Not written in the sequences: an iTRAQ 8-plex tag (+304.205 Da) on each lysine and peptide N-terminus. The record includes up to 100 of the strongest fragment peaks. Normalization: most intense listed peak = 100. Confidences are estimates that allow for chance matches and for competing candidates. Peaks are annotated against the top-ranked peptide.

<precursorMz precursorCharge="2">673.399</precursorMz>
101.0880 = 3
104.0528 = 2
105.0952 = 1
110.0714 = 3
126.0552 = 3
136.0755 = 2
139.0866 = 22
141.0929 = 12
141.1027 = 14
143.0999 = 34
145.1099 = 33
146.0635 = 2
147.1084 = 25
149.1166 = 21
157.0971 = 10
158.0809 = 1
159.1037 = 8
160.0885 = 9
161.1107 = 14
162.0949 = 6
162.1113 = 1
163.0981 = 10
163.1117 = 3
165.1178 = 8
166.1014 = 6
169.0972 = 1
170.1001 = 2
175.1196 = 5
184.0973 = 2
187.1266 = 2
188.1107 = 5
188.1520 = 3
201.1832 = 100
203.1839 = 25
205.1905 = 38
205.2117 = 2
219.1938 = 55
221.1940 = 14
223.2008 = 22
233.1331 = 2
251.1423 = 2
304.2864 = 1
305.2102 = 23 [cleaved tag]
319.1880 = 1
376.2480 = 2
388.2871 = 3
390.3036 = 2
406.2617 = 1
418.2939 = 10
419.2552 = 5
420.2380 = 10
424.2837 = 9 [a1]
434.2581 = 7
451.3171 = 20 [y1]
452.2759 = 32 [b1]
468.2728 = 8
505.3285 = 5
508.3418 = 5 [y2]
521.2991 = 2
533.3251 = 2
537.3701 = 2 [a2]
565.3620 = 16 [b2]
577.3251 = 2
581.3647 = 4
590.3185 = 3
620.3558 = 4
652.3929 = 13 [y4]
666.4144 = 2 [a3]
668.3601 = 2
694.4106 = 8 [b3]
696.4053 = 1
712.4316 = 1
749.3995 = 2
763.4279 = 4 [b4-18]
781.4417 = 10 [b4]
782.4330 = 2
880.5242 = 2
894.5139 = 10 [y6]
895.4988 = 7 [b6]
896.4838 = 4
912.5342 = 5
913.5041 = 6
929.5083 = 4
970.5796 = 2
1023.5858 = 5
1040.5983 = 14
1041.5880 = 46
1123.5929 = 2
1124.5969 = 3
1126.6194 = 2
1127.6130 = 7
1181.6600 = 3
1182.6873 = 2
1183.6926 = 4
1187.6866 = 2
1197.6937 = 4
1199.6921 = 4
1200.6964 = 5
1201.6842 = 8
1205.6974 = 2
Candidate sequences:
  FLESGGK	98%
Molecular formula: C47[13C]14H100N14[15N]2O17; Intensity explained: 18%; Cleavages seen: 6 of 6; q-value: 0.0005; Measured neutral mass: 1344.783 Da

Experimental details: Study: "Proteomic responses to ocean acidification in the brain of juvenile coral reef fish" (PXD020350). Sample species: Acanthochromis polyacanthus. Sample details: material: whole brain; time: juvenile, 5 weeks old; extract: protein, tryptic peptides, SCX fractionated; mixed channels: control and elevated CO2 (short-term, long-term, inter-generational) for sensitive and tolerant parental phenotypes. Protease: trypsin. Analysis was carried out on Q Exactive HF.